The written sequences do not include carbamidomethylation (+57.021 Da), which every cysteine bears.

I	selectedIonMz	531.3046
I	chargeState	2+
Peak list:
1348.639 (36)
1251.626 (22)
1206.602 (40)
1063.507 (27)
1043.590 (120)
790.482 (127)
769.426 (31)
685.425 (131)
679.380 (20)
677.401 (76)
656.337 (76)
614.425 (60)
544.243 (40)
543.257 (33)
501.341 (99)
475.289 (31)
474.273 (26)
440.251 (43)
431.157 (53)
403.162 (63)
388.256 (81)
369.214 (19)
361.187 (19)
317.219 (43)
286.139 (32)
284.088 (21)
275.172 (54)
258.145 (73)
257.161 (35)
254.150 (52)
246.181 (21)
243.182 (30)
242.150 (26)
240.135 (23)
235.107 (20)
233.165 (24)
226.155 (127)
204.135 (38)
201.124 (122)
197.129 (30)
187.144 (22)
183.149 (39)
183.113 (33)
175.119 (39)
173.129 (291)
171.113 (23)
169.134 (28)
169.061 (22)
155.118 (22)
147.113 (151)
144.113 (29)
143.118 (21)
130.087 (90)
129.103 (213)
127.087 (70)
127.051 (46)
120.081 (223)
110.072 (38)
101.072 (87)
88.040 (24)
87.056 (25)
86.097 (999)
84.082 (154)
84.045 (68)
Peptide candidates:
1. QGDFLLLQK [firm, 99%]
Theoretical neutral mass: 1060.5917 Da | Intensity explained: 57% | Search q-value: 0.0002 | Precursor neutral mass: 1060.595 Da | Order taken from the database: Q1-F4
Fragment matches: 147.113: y1+ | 275.172: y2+ | 388.256: y3+ | 501.341: y4+ | 614.425: y5+ | 129.103: y1-H2O+ | 130.087: y1-NH3+ | 257.161: y2-H2O+ | 258.145: y2-NH3+ | 169.061: b2-NH3+ | 284.088: b3-NH3+ | 431.157: b4-NH3+ | 543.257: b5-H2O+ | 544.243: b5-NH3+ | 656.337: b6-H2O+ | 769.426: b7-H2O+ | 101.072: a1+ | 242.150: internal LQ | 84.045: Imm-Q-NH3 | 84.082: Imm-K-NH3 | 86.097: Imm-L/I | 88.040: Imm-D | 120.081: Imm-F

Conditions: This sample is of Enterobacter cloacae origin. Recorded for this sample: strain: ATCC 23355; material: cell lysate; extract: streptavidin enrichment of click-labelled proteins. Proteins were subjected to digestion with trypsin. The experiment used Q Exactive Plus as its mass spectrometer. Charge deconvolution was applied to those fragments whose charge was readable.